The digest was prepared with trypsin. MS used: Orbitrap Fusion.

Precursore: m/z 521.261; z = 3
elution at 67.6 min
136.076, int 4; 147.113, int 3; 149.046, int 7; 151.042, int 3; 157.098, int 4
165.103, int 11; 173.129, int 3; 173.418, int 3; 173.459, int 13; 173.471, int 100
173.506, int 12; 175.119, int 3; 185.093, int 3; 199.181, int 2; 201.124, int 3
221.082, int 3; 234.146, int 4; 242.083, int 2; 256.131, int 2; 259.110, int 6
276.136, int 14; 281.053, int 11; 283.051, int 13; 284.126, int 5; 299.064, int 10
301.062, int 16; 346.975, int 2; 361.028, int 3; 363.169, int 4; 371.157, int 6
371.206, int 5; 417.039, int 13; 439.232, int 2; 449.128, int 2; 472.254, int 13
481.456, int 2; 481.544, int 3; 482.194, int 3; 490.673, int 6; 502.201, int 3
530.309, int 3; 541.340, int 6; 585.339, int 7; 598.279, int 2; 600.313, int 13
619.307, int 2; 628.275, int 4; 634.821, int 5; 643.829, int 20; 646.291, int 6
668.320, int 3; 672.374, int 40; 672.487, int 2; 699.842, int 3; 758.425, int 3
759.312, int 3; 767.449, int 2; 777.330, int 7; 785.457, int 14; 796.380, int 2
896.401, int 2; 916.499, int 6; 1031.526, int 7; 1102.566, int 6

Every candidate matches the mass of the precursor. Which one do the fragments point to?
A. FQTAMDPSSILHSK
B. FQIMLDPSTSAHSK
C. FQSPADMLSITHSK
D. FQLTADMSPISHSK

Option C. Compare the matched b and y ions: 5 for A, 5 for B, 16 for C and 5 for D.

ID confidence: very high
Fragment annotation:
y6	672.374
y12 2+	643.829
y7	785.457
b2	276.136
y11 2+	600.313
y4	472.254
y5	585.339
y9	1031.526
b7	777.330
internal SPAD	371.157
b6	646.291
b2-NH3	259.110
y8	916.499
y10	1102.566
internal PAD	284.126
y3	371.206
y12-H2O 2+	634.821
b3	363.169
y2	234.146
b6-H2O	628.275
y1	147.113
b7-H2O	759.312
y7-H2O	767.449
internal SITH	439.232
internal SPA	256.131